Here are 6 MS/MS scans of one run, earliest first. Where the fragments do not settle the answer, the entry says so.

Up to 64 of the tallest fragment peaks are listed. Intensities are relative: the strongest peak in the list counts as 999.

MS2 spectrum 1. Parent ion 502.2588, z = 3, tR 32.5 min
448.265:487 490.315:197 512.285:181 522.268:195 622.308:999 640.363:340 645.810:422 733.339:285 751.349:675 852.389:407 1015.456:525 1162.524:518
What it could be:
  TIKFYTEC(pam)LGMK, probability 90%
Error: +5.3 ppm
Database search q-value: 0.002
Fragment ions:
* 448.265 = y4
* 622.308 = y5
* 751.349 = y6
* 852.389 = y7
* 1015.456 = y8
* 1162.524 = y9
* 645.810 = y10++
* 733.339 = y6-H2O

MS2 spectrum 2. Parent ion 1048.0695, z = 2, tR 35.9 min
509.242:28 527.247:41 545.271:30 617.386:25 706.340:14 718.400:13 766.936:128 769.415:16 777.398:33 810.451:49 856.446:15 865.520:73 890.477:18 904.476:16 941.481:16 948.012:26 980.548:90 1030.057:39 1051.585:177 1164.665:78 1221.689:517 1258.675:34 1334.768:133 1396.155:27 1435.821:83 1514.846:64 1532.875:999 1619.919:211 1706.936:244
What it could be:
  SLSTSSPTLGLADTFTQLKK, probability 99%
Error: +1.7 ppm
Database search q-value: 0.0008
Fragment ions:
* 617.386 = y5
* 865.520 = y7
* 980.548 = y8
* 1051.585 = y9
* 1164.665 = y10
* 1221.689 = y11
* 1334.768 = y12
* 1435.821 = y13
* 718.400 = y13++
* 1532.875 = y14
* 766.936 = y14++
* 1619.919 = y15
* 810.451 = y15++
* 1706.936 = y16
* 904.476 = y17++
* 948.012 = y18++
* 1514.846 = y14-H2O
* 856.446 = b9-H2O

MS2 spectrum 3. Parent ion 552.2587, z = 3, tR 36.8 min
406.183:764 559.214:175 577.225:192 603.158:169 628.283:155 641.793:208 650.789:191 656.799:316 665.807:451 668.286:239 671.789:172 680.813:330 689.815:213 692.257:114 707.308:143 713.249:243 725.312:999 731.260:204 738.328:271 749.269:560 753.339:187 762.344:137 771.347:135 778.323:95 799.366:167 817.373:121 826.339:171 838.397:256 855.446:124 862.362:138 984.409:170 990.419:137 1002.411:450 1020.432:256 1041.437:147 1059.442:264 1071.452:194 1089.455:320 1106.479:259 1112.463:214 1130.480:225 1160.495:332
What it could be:
  LYSIASSAIGDFGDSK with an aluminium ion in place of three protons (+23.958 Da); the site is not settled, probability 40%
Fragment ions:
* 577.225 = y5
* 692.257 = y6
* 862.362 = y8
* 1020.432 = y10
* 689.815 = y14++
* 771.347 = y15++
* 559.214 = y5-H2O
* 731.260 = y7-H2O
* 1089.455 = y11-H2O
* 1160.495 = y12-H2O
* 680.813 = y14-H2O++
* 762.344 = y15-H2O++

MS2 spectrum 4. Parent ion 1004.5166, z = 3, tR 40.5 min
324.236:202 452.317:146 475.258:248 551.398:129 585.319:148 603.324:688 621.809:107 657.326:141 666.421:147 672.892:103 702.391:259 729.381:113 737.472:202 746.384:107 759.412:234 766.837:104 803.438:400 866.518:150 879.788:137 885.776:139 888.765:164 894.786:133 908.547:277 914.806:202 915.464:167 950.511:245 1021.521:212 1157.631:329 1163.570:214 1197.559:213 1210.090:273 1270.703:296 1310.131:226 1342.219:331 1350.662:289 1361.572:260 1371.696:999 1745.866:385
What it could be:
  GIVPLIKVDEISQTIDSDNFTVQNSVR plus an aluminium ion in place of three protons (+23.958 Da), site not determined, probability 40%
Fragment ions:
* 475.258 = y4
* 603.324 = y5
* 702.391 = y6
* 803.438 = y7
* 950.511 = y8
* 1210.090 = y21++
* 1371.696 = y24++
* 759.412 = b14++
* 585.319 = y5-H2O
* 1270.703 = b12-H2O
* 551.398 = internal PLIKV

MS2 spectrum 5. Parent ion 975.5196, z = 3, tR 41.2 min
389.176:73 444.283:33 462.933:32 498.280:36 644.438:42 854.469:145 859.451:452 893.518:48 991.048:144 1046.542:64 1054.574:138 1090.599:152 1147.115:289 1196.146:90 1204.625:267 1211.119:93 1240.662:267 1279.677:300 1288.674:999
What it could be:
  FSLPADNAQSWLLTTYLDKDIRISR via the M+1 peak, probability 60%
Fragment ions:
* 1054.574 = y17++
* 1147.115 = y19++
* 1204.625 = y20++
* 1288.674 = y22++
* 859.451 = y22+++
* 1279.677 = y22-H2O++

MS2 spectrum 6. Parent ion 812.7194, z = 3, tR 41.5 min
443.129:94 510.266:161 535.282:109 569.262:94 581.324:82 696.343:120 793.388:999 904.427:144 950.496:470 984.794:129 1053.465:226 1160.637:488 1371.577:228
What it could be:
  WKDLVFFQNGM(ox)MEPWFESK via the M+1 peak, probability 70%
  WKDLVFFQNGMM(ox)EPWFESK via the M+1 peak, probability 15%
  W(ox)KDLVFFQNGMMEPWFESK via the M+1 peak, probability 5%
These differ only in where the modification sits.
Fragment ions, taking the likeliest candidate:
* 510.266 = y4
* 696.343 = y5
* 793.388 = y6
* 1053.465 = y8
* 1371.577 = y11
* 904.427 = y7-H2O

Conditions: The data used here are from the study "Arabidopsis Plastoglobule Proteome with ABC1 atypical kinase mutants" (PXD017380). Sample source (organism): Arabidopsis thaliana. Protease used: trypsin. MS/MS acquired on Q Exactive.